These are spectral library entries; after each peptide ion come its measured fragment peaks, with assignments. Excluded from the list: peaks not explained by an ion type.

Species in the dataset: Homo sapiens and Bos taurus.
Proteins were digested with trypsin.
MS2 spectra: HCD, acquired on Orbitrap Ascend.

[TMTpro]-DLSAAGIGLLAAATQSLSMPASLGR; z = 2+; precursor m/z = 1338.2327
175.118 → 192 <y1>
232.140 → 216 <y2>
420.237 → 909 <b1>
533.322 → 370 <b2>
600.338 → 969 <y6>
620.351 → 427 <b3>
691.380 → 475 <b4>
731.381 → 154 <y7>
762.427 → 660 <b5>
818.409 → 362 <y8>
819.442 → 639 <b6>
932.521 → 1000 <b7>
989.563 → 350 <b8>
1018.540 → 238 <y10>
1102.635 → 493 <b9>
1215.709 → 500 <b10>
1247.657 → 300 <y12>
1286.754 → 412 <b11>
1318.666 → 413 <y13>
1357.784 → 295 <b12>
1389.718 → 455 <y14>
1428.816 → 202 <b13>
1460.741 → 518 <y15>
1573.816 → 376 <y16>
1743.905 → 700 <y18>
1744.949 → 896 <b16>
1858.042 → 181 <b17>
Reliability: very strong

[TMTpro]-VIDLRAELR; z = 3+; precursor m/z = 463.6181
158.089 → 28 <y1-NH3>
175.117 → 97 <y1>
288.201 → 148 <y2>
305.211 → 48 <cleaved tag>
370.722 → 29 <y6-NH3(2+)>
376.289 → 21 <a1>
379.233 → 1000 <y6(2+)>
404.277 → 54 <b1>
470.273 → 71 <y4-H2O>
488.276 → 56 <y4>
517.357 → 19 <b2>
551.335 → 60 <b7(2+)>
627.359 → 29 <y5-NH3>
632.385 → 401 <b3>
Reliability: very strong

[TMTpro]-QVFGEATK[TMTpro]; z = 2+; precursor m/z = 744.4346
305.212 → 393 <cleaved tag>
433.265 → 675 <b1>
451.313 → 1000 <y1>
519.308 → 202 <y7-H2O(2+)>
532.335 → 513 <b2>
552.363 → 343 <y2>
623.401 → 270 <y3>
679.396 → 415 <b3>
735.409 → 456 <y4-NH3>
809.466 → 394 <y5>
865.458 → 353 <b5>
936.505 → 228 <b6>
956.528 → 613 <y6>
1037.533 → 445 <b7>
1055.584 → 452 <y7>
Reliability: very strong

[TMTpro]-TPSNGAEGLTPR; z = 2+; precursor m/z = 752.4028
175.117 → 106 <y1>
255.143 → 131 <y2-NH3>
272.170 → 151 <y2>
305.209 → 112 <cleaved tag>
378.264 → 95 <a1>
406.258 → 753 <b1>
543.318 → 271 <y5>
743.398 → 326 <y7>
800.418 → 67 <y8>
961.493 → 166 <b7>
1018.504 → 94 <b8>
1098.545 → 1000 <y11>
1232.641 → 91 <b10>
Reliability: very strong

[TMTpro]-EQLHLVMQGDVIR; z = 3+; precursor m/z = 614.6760
175.118 → 140 <y1>
305.213 → 76 <cleaved tag>
387.263 → 90 <y3>
406.728 → 1000 <b4(2+)>
434.251 → 119 <b1>
463.273 → 521 <b5(2+)>
512.799 → 336 <b6(2+)>
559.304 → 138 <y5>
562.304 → 347 <b2>
647.393 → 111 <a3>
675.393 → 767 <b3>
687.369 → 186 <y6>
818.407 → 562 <y7>
917.481 → 716 <y8>
1030.578 → 362 <y9>
Reliability: very strong